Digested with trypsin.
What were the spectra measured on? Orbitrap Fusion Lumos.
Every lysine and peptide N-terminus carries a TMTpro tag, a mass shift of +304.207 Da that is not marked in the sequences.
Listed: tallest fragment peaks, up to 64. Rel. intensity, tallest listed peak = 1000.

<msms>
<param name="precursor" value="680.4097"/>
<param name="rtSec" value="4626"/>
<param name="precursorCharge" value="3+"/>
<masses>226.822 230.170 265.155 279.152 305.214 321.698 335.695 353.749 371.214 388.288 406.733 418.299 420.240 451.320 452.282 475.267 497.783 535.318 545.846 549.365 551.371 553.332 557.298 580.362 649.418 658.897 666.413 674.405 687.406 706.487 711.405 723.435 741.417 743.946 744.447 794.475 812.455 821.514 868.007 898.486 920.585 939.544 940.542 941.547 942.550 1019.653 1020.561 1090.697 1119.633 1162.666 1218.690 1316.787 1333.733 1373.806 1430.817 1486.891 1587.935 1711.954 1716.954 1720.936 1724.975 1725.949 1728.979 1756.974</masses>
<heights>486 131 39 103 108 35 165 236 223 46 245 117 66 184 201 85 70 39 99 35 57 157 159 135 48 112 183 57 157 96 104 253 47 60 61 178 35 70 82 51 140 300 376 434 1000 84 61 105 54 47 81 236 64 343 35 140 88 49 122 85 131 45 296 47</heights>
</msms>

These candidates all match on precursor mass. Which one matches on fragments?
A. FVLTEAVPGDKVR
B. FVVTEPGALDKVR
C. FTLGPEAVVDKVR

Pick C, FTLGPEAVVDKVR.

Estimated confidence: confident, 99%
Fragment annotation: 305.214: cleaved tag, 353.749: y3^2, 452.282: b1, 535.318: b2-H2O, 545.846: y7^2, 553.332: b2, 658.897: y9^2, 666.413: b3, 674.405: precursor-H2O^3, 687.406: y10^2, 706.487: y3, 723.435: b4, 743.946: y11^2, 744.447: y11^2 iso1, 794.475: y12^2, 821.514: y4, 920.585: y5, 1019.653: y6, 1020.561: b7, 1090.697: y7, 1119.633: b8, 1218.690: b9, 1316.787: y9, 1333.733: b10, 1373.806: y10, 1486.891: y11, 1587.935: y12